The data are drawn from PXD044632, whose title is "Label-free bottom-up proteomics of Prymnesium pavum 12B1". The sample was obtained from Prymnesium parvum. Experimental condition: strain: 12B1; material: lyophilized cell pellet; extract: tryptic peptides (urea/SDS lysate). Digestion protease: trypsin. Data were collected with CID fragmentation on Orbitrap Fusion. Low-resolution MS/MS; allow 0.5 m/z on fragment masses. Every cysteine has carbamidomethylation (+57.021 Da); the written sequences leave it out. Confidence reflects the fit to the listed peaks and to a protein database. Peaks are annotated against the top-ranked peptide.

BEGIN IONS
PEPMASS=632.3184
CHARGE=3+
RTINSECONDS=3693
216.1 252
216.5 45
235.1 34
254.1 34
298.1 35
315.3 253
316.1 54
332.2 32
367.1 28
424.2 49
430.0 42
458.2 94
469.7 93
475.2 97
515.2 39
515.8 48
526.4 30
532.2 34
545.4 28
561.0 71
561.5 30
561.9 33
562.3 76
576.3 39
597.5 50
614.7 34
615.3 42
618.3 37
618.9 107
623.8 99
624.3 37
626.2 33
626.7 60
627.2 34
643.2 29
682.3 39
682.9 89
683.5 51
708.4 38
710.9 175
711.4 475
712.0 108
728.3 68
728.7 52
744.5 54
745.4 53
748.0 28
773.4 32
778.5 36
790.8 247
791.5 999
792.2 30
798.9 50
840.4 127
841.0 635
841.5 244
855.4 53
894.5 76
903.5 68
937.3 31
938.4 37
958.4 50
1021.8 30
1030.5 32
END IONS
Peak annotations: 744.5 y8+, 938.4 y10+ +GH, 469.7 y10++, 526.4 y11++ +L, 682.9 y15++, 710.9 y16++ +G, 790.8 y17++ +C, 840.4 y18++ +V, 216.1 b2+ +TN, 315.3 b3+ +V, 475.2 b4+ +C, 532.2 b5+ +G, 773.4 b8+ +GAI, 576.3 b12++, 298.1 b3-NH3+, 458.2 b4-NH3+, 515.2 b5-NH3+
Likeliest peptide: TNVCGGAIALGHPLGASGSR - secure
Elemental formula: C78H131N27O26S; Explained intensity: 28%; Bond coverage: 8 of 19; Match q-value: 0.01; Order not shown by the fragments: T1-N2, G6-I8, G11-H12, P13-R20